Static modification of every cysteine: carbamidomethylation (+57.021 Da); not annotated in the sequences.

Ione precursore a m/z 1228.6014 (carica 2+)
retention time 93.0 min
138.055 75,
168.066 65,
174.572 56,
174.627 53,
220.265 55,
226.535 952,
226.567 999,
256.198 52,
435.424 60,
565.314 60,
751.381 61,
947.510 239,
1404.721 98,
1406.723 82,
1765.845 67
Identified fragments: 565.31 y5, 751.38 y6 +W, 947.51 y8 +PV, 1404.72 y12
Call: LAACYLDSSASQELPVWGYGLR (confidence 60%)

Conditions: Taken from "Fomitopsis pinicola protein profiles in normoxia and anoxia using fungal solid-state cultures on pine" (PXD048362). The sample was taken from Fomitopsis pinicola. Digestion protease: trypsin. These spectra were measured on Orbitrap Exploris 480.